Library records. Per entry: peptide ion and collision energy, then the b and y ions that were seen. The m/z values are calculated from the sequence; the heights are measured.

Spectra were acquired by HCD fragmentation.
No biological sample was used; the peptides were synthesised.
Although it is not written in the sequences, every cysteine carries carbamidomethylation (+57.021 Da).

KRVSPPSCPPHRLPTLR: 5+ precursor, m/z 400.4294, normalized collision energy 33
(175.1190,76) <y1>
(192.6395,2) <b3(2+)>
(236.1555,2) <b4(2+)>
(284.6819,19) <b5(2+)>
(285.2033,2) <b2>
(288.2030,10) <y2>
(298.1874,2) <y7(3+)>
(330.5383,4) <y8(3+)>
(333.2083,6) <b6(2+)>
(362.8892,8) <y9(3+)>
(376.7243,7) <b7(2+)>
(378.2480,4) <y6(2+)>
(389.2507,5) <y3>
(416.2328,2) <y10(3+)>
(446.7774,18) <y7(2+)>
(456.7396,4) <b8(2+)>
(471.3038,12) <b4>
(477.5944,28) <y12(3+)>
(486.3035,9) <y4>
(495.3038,66) <y8(2+)>
(509.9453,8) <y13(3+)>
(537.2963,3) <b14(3+)>
(543.8302,100) <y9(2+)>
(568.3566,2) <b5>
(599.3875,6) <y5>
(623.8455,35) <y10(2+)>
(667.3615,83) <y11(2+)>
(715.8879,20) <y12(2+)>

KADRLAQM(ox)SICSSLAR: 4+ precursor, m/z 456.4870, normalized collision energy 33
(175.1190,100) <y1>
(200.1394,2) <b2>
(246.1561,25) <y2>
(310.8324,4) <b8(3+)>
(328.1979,4) <b6(2+)>
(339.8430,4) <b9(3+)>
(347.1711,5) <y6(2+)>
(359.2401,33) <y3>
(392.2272,57) <b7(2+)>
(446.2722,38) <y4>
(465.7449,40) <b8(2+)>
(471.2674,8) <b4>
(509.2609,50) <b9(2+)>
(533.3042,65) <y5>
(565.8030,11) <b10(2+)>
(693.3348,60) <y6>
(783.4471,6) <b7>

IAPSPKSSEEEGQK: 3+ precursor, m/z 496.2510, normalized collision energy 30
(147.1128,10) <y1>
(185.1284,31) <b2>
(275.1714,2) <y2>
(332.1928,9) <y3>
(461.2354,8) <y4>
(511.2435,9) <y9(2+)>
(559.7698,100) <y10(2+)>
(590.2780,7) <y5>
(603.2858,45) <y11(2+)>
(651.8123,77) <y12(2+)>
(687.3308,27) <y13(2+)>
(719.3206,4) <y6>
(806.3527,8) <y7>
(893.3847,27) <y8>
(1021.4796,4) <y9>
(1118.5323,14) <y10>
(1205.5645,2) <y11>

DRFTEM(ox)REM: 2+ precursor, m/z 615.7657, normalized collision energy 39
(150.0583,42) <y1>
(272.1353,45) <b2>
(279.1009,6) <y2>
(419.2037,10) <b3>
(435.2020,28) <y3>
(476.7189,9) <b7(2+)>
(480.2017,4) <y7(2+)>
(520.2514,22) <b4>
(541.2402,35) <b8(2+)>
(558.2523,33) <y8(2+)>
(582.2374,17) <y4>
(649.2940,100) <b5>
(711.2800,7) <y5>
(796.3294,7) <b6>
(812.3277,12) <y6>
(959.3961,10) <y7>

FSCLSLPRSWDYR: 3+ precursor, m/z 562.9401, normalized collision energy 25
(175.1190,2) <y1>
(235.1077,21) <b2>
(338.1823,47) <y2>
(395.1384,10) <b3>
(490.2408,11) <y7(2+)>
(508.2224,3) <b4>
(546.7829,8) <y8(2+)>
(590.2989,52) <y9(2+)>
(595.2545,1) <b5>
(646.8409,45) <y10(2+)>
(675.3190,3) <b11(2+)>
(708.3385,1) <b6>
(726.8563,100) <y11(2+)>
(770.3723,76) <y12(2+)>

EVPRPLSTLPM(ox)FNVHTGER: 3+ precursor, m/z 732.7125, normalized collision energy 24
(175.1190,10) <y1>
(229.1183,10) <b2>
(300.1484,7) <y5(2+)>
(304.1616,4) <y2>
(361.1830,6) <y3>
(440.7480,3) <b8(2+)>
(462.2307,4) <y4>
(480.2383,6) <y8(2+)>
(482.2722,4) <b4>
(545.8164,4) <b10(2+)>
(599.2896,16) <y5>
(602.2824,100) <y10(2+)>
(619.3341,6) <b11(2+)>
(698.3580,9) <y6>
(799.4240,7) <b14(2+)>
(812.4009,11) <y7>
(867.9534,7) <b15(2+)>
(880.4887,15) <b8>
(918.4773,6) <b16(2+)>
(959.4694,6) <y8>
(984.5096,11) <y17(2+)>
(993.5728,54) <b9>
(1011.5093,7) <b18(2+)>
(1106.5048,6) <y9>
(1203.5575,24) <y10>
(1237.6609,4) <b11>

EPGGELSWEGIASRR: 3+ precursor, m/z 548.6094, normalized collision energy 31
(175.1190,4) <y1>
(330.2010,9) <y6(2+)>
(341.1456,1) <b4>
(394.7223,6) <y7(2+)>
(487.7620,19) <y8(2+)>
(489.2892,1) <y4>
(531.2780,87) <y9(2+)>
(587.8200,100) <y10(2+)>
(652.3413,20) <y11(2+)>
(659.3947,2) <y6>
(680.8521,12) <y12(2+)>
(709.3628,89) <y13(2+)>
(757.8892,2) <y14(2+)>
(788.4373,2) <y7>

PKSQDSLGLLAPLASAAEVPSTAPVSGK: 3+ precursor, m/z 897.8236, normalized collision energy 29
(147.1128,1) <y1>
(157.0972,1) <b3(2+)>
(204.1343,2) <y2>
(226.1550,4) <b2>
(291.1663,7) <y3>
(313.1870,1) <b3>
(390.2347,1) <y4>
(422.2322,16) <y9(2+)>
(441.2456,2) <b4>
(463.7507,2) <b9(2+)>
(471.7664,2) <y10(2+)>
(487.2875,36) <y5>
(520.2928,1) <b10(2+)>
(536.2877,1) <y11(2+)>
(555.8113,3) <b11(2+)>
(556.2725,2) <b5>
(558.3246,6) <y6>
(604.3377,4) <b12(2+)>
(643.3046,2) <b6>
(659.3723,4) <y7>
(660.8797,3) <b13(2+)>
(696.3983,3) <b14(2+)>
(739.9143,4) <b15(2+)>
(746.4043,5) <y8>
(756.3887,5) <b7>
(775.4329,5) <b16(2+)>
(791.4278,4) <y17(2+)>
(810.9514,5) <b17(2+)>
(813.4101,4) <b8>
(826.9464,1) <y18(2+)>
(843.4570,100) <y9>
(875.4727,11) <b18(2+)>
(925.0069,2) <b19(2+)>
(926.4942,9) <b9>
(942.5255,14) <y10>
(1039.5782,8) <b10>
(1071.5681,11) <y11>
(1110.6154,25) <b11>
(1142.6052,13) <y12>
(1207.6681,1) <b12>
(1213.6423,4) <y13>
(1300.6743,6) <y14>
(1320.7522,2) <b13>
(1371.7114,3) <y15>
(1391.7893,2) <b14>
(1478.8213,1) <b15>
(1484.7955,1) <y16>
(1549.8584,1) <b16>
(1581.8483,2) <y17>
(1749.9381,1) <b18>
(1849.0066,1) <b19>

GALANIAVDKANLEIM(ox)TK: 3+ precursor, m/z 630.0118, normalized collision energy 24
(129.0659,2) <b2>
(147.1128,1) <y1>
(242.1499,22) <b3>
(248.1605,1) <y2>
(313.1870,11) <b4>
(375.7069,1) <y6(2+)>
(395.1959,2) <y3>
(427.2299,4) <b5>
(432.7284,1) <y7(2+)>
(477.2744,1) <b10(2+)>
(508.2799,5) <y4>
(512.7929,1) <b11(2+)>
(532.2944,2) <y9(2+)>
(540.3140,9) <b6>
(569.8144,2) <b12(2+)>
(589.8079,8) <y10(2+)>
(611.3511,3) <b7>
(626.3564,1) <b13(2+)>
(637.3225,7) <y5>
(639.3421,22) <y11(2+)>
(674.8607,100) <y12(2+)>
(690.8777,1) <b14(2+)>
(710.4196,1) <b8>
(731.4027,28) <y13(2+)>
(750.4066,3) <y6>
(788.4242,59) <y14(2+)>
(823.9427,54) <y15(2+)>
(825.4465,1) <b9>
(864.4495,3) <y7>
(880.4847,12) <y16(2+)>
(935.4866,2) <y8>
(1024.5786,1) <b11>
(1063.5817,1) <y9>
(1138.6215,1) <b12>
(1178.6085,1) <y10>
(1348.7141,1) <y12>

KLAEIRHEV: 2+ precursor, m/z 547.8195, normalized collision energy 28
(242.1863,10) <b2>
(384.1878,3) <y3>
(424.7587,3) <b7(2+)>
(427.2299,8) <y7(2+)>
(442.2660,4) <b4>
(483.7720,15) <y8(2+)>
(489.2800,21) <b8(2+)>
(540.2889,9) <y4>
(653.3729,19) <y5>
(711.4512,3) <b6>
(782.4155,16) <y6>
(848.5101,4) <b7>
(853.4526,100) <y7>
(966.5367,62) <y8>

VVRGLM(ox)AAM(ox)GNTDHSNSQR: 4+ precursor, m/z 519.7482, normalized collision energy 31
(175.1190,10) <y1>
(263.1790,2) <b5(2+)>
(303.1775,2) <y2>
(336.6967,27) <b6(2+)>
(364.6754,11) <y6(2+)>
(372.2153,21) <b7(2+)>
(390.2096,6) <y3>
(407.7338,6) <b8(2+)>
(421.5108,5) <y11(3+)>
(422.1888,5) <y7(2+)>
(445.1898,3) <y12(3+)>
(472.7127,9) <y8(2+)>
(481.2515,2) <b9(2+)>
(504.2525,23) <y4>
(525.3508,26) <b5>
(529.7341,9) <y9(2+)>
(558.2449,66) <y10(2+)>
(591.2845,28) <y5>
(626.6162,9) <y17(3+)>
(631.7626,100) <y11(2+)>
(659.6390,22) <y18(3+)>
(667.2811,32) <y12(2+)>
(672.3862,16) <b6>
(702.7997,24) <y13(2+)>
(728.3434,17) <y6>
(743.4233,30) <b7>
(814.4604,10) <b8>
(843.3704,7) <y7>
(944.4180,5) <y8>
(1115.4824,5) <y10>

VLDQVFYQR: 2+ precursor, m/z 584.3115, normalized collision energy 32
(175.1190,14) <y1>
(213.1598,35) <b2>
(303.1775,9) <y2>
(307.1583,1) <y4(2+)>
(328.1867,11) <b3>
(420.7218,1) <y6(2+)>
(456.2453,11) <b4>
(466.2408,26) <y3>
(534.7773,1) <y8(2+)>
(555.3137,3) <b5>
(613.3093,85) <y4>
(702.3821,1) <b6>
(712.3777,45) <y5>
(840.4363,33) <y6>
(955.4632,100) <y7>
(1068.5472,13) <y8>

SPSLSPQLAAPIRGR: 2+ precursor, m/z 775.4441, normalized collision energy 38
(175.1190,100) <y1>
(185.0921,23) <b2>
(272.1241,17) <b3>
(385.2082,10) <b4>
(472.2402,24) <b5>
(539.8276,37) <y10(2+)>
(598.3784,9) <y5>
(669.4155,5) <y6>
(731.9281,10) <y14(2+)>
(740.4526,13) <y7>
(1078.6479,22) <y10>
(1165.6801,5) <y11>

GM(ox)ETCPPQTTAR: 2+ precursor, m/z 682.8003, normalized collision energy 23
(175.1190,2) <y1>
(205.0641,13) <b2>
(246.1561,3) <y2>
(334.1067,12) <b3>
(347.2037,4) <y3>
(385.7114,5) <y7(2+)>
(435.1544,15) <b4>
(448.2514,5) <y4>
(465.7267,3) <y8(2+)>
(580.7719,6) <y10(2+)>
(595.1851,30) <b5>
(654.2896,3) <y11(2+)>
(673.3628,9) <y6>
(692.2379,2) <b6>
(770.4155,100) <y7>
(917.3492,3) <b8>
(930.4462,25) <y8>
(1018.3969,3) <b9>
(1031.4939,13) <y9>
(1119.4446,2) <b10>
(1160.5365,10) <y10>